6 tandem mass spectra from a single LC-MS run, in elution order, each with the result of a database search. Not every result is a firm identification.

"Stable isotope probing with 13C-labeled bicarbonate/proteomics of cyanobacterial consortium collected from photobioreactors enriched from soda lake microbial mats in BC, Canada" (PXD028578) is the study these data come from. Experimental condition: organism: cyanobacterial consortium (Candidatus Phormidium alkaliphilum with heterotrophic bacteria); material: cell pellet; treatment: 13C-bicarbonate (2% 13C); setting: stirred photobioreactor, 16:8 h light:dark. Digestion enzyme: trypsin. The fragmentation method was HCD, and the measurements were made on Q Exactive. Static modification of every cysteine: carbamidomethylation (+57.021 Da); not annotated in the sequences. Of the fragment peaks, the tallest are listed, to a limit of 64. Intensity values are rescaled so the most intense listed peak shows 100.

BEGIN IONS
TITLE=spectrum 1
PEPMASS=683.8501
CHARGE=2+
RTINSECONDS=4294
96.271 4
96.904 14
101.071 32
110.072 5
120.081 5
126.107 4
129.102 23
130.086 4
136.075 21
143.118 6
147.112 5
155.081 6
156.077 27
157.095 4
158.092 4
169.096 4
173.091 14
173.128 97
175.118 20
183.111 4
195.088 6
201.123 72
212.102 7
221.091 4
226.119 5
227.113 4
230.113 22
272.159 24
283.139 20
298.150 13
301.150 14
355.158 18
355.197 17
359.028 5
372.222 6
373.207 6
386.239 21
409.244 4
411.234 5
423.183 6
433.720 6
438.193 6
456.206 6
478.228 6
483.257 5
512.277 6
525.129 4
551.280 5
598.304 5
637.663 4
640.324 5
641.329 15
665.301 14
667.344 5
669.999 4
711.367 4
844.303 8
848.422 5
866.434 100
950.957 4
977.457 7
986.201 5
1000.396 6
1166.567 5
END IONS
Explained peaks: y1 (156.077); y2 (227.113); y3 (298.150); y4 (411.234); y5 (512.277); y6 (641.329); y8 (866.434); y8++ (433.720); y11 (1166.567); b2 (201.123); b3 (272.159); b4 (373.207); y8-H2O (848.422); y9-NH3 (977.457); b2-H2O (183.111); b4-H2O (355.197); b5-H2O (483.257); a2 (173.128); internal AT-H2O (155.081); internal AT (173.091); internal TQ-H2O (212.102); internal QP (226.119); internal TQ (230.113); internal ATQ-H2O (283.139); internal ATQ (301.150); internal PQE (355.158); internal PQET (456.206); internal PQETIA (640.324); immonium Q (101.071); immonium H (110.072)
Match: TVATQPQETIAAH
Match confidence: 99%
Alternative assignments: nothing close

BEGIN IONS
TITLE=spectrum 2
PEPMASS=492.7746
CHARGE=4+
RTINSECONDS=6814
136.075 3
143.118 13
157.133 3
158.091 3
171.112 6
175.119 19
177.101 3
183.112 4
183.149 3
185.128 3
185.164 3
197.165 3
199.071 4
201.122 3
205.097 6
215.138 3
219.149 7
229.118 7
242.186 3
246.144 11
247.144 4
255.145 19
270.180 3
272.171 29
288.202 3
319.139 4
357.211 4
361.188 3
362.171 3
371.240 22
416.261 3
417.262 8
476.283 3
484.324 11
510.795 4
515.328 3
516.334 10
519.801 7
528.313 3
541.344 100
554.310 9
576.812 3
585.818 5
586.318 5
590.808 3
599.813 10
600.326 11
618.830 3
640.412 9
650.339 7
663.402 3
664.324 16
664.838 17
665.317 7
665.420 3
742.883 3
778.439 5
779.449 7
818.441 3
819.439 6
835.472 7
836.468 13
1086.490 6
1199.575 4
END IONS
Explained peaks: y1 (175.119); y2 (272.171); y3 (371.240); y4 (484.324); y5 (541.344); y6 (640.412); b2 (242.186); b3 (357.211); b8++ (476.283); b9++ (519.801); b10++ (599.813); y1-NH3 (158.091); y2-NH3 (255.145); b9-H2O++ (510.795); b10-H2O++ (590.808); internal GI-CO (143.118); internal GI (171.112); internal IS-H2O (183.112); internal IS (201.122); internal LD (229.118); internal VGI (270.180)
Match: KLDEVRPISCQ[Deamidated]VGIVPR with an M+1 precursor
Match confidence: 85%
Alternative assignments: nothing close

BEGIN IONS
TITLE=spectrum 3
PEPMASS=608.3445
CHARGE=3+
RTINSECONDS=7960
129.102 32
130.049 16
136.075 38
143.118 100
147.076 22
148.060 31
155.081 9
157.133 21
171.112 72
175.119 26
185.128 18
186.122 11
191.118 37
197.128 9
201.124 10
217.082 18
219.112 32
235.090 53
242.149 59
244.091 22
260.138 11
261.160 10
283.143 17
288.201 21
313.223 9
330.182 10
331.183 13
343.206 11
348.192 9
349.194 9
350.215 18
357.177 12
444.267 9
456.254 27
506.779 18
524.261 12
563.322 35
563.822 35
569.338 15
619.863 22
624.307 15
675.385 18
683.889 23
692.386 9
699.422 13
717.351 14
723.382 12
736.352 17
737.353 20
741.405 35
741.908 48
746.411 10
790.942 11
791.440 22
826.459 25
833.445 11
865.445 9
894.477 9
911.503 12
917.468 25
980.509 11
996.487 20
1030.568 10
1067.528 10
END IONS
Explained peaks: y1 (175.119); y3 (343.206); y6 (699.422); y6++ (350.215); y9++ (506.779); y10++ (563.322); y11++ (619.863); y12++ (683.889); y13++ (741.405); y14++ (790.942); y15++ (826.459); b2 (171.112); b3 (242.149); y12-NH3++ (675.385); a2 (143.118); internal DQL (357.177); y10++ 13C (563.822); y13++ 13C (741.908); y14++ 13C (791.440)
Match: AVAVDQLLTPDISRPAR with an M+1 precursor
Match confidence: 99%
Alternative assignments: nothing close

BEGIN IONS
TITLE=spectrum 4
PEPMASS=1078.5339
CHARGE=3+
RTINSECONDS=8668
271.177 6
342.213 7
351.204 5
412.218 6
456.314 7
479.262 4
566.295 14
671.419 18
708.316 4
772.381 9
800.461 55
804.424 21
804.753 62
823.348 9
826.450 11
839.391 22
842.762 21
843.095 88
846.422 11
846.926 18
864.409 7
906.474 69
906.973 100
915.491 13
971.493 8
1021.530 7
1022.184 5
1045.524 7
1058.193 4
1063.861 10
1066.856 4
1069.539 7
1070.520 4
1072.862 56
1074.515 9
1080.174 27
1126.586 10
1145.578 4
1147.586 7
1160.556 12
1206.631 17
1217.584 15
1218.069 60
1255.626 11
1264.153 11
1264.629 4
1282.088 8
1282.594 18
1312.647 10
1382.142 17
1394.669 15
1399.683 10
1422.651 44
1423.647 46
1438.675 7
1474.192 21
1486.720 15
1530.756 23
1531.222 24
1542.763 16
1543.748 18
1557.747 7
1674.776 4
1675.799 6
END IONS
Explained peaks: y6 (671.419); y10++ (566.295); b7 (708.316); b8 (823.348); y2-NH3 (271.177); y3-NH3 (342.213); b5-H2O (412.218); b14-H2O (1530.756)
Match: LGTSAYDDIN[Deamidated]RVELRPNWTEDDAQIAIR with an M+1 precursor
Match confidence: 30%
Alternative assignments: LGTSAYDDINRVELRPN[Deamidated]WTEDDAQIAIR with an M+1 precursor 20%; LGTSAYDDINRVELRPNWTEDDAQIAIR with an M+2 precursor 5%

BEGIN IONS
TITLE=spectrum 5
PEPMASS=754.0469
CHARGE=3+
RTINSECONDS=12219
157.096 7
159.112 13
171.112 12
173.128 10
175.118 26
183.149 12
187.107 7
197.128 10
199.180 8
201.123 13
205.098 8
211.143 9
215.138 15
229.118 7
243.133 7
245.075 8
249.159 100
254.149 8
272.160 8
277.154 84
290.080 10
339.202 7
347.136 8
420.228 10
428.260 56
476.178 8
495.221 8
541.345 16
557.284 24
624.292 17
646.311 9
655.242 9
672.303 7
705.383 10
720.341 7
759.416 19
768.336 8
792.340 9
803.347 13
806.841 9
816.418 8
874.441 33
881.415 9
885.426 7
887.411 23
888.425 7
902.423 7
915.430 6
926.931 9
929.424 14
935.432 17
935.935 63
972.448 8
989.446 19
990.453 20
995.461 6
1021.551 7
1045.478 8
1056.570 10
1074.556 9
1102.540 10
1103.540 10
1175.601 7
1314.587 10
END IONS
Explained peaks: y3 (420.228); y4 (557.284); y5 (672.303); y6 (803.347); y7 (902.423); y8 (989.446); y8++ (495.221); y9 (1102.540); y15++ (887.411); y16++ (935.935); b2 (277.154); b8 (885.426); b9 (1045.478); y16-H2O++ (926.931); a2 (249.159); internal SV-CO (159.112); internal LS-CO (173.128); internal LP-CO (183.149); internal SV (187.107); internal LS (201.123); internal LP (211.143); y8 13C (990.453); y9 13C (1103.540)
Match: IYLPPDAN[Deamidated]CLLSVMDHCLK
Match confidence: 55%
Alternative assignments: IYLPPDANCLLSVMDHCLK with an M+1 precursor 35%

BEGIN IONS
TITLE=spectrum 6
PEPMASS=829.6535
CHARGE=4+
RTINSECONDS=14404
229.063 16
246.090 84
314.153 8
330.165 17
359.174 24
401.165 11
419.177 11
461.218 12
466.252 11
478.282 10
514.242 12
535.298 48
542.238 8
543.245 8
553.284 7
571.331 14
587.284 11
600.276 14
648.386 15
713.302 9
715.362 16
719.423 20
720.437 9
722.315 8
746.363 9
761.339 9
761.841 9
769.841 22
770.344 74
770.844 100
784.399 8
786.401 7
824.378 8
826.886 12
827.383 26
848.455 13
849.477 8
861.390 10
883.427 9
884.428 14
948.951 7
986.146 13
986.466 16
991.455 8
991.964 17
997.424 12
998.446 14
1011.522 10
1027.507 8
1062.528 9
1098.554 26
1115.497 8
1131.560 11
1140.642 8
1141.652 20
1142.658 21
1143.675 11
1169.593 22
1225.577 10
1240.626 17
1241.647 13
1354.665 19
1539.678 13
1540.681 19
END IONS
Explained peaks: y4 (478.282); y5 (535.298); y6 (648.386); y7 (719.423); y8 (848.455); y9 (1011.522); y10 (1098.554); y11 (1169.593); y12 (1240.626); y13 (1354.665); y14++ (746.363); y20++ (1062.528); b2 (246.090); b3 (359.174); b2-NH3 (229.063); internal DLGD (401.165)
Match: MNLFDLGDFHALVDYAHNAASYEALGGFVR with an M+2 precursor
Match confidence: 90%
Alternative assignments: nothing close